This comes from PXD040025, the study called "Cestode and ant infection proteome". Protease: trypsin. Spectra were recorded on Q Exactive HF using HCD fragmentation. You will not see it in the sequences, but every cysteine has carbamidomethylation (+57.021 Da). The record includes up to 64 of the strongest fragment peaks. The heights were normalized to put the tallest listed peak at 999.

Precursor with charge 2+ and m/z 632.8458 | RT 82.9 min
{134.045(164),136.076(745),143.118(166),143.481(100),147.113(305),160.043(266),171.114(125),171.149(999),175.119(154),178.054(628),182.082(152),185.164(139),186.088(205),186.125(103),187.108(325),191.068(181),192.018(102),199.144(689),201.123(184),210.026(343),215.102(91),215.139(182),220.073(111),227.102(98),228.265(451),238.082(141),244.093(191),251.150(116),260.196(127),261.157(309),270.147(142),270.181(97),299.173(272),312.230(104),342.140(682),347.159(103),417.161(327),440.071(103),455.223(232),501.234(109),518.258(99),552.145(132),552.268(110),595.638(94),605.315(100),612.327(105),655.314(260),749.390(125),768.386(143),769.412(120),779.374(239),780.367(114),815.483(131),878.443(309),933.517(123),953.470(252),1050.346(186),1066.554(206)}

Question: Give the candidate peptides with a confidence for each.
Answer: VVLGQLAEIHAD
Match probability: 0.90

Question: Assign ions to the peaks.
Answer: 134.045 y1+, 171.149 a2+, 199.144 b2+, 270.181 VLG internal, 299.173 LGQ internal, 312.230 b3+, 342.140 y3+, 455.223 y4+, 655.314 y6+, 768.386 y7+, 878.443 y8-H2O+, 953.470 y9+, 1066.554 y10+

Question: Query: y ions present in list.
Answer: y1, y3, y4, y6, y7, y9 and y10.